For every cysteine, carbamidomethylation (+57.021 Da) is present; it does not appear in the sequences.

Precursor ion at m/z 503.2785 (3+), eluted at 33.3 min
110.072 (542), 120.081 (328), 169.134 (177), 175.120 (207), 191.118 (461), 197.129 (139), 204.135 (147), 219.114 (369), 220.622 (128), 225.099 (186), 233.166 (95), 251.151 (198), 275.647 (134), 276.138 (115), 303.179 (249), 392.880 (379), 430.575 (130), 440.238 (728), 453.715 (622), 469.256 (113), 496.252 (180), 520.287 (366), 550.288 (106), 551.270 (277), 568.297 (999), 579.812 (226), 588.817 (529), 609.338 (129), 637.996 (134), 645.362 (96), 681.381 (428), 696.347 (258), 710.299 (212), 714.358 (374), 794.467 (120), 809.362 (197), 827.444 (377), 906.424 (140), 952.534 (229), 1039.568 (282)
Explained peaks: y1 +R = 175.120; y2 +Q = 303.179; y3 +H = 440.238; y3++ = 220.622; y4 +Q = 568.297; y5 +I = 681.381; y6 +L = 794.467; y8 +SA = 952.534; y9 +S = 1039.568; y9++ = 520.287; y10++ +H = 588.817; y10+++ = 392.880; y11++ +I = 645.362; y11+++ = 430.575; b2 +AF = 219.114; b4 +IH = 469.256; b7 +SSA = 714.358; b8 +L = 827.444; y4-H2O = 550.288; y4-NH3 = 551.270; y4-NH3++ = 276.138; y10-H2O++ = 579.812; b7-H2O = 696.347; a2 = 191.118; int. HS = 225.099; int. IH = 251.151; H immonium = 110.072; F immonium = 120.081
Top candidate: AFIHSSALIQHQR [high]
Mods: none | Molecular formula: C67H106N22O18 | Monoisotopic mass: 1506.8055 Da | Precursor mass error: +5.4 ppm | Share of listed intensity explained: 79% | Neutral mass: 1506.814 Da | Residues whose order the peaks leave open: A1-F2, S6-A7

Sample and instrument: Taxonomy: Homo sapiens. The digestion used trypsin. Fragmentation by HCD.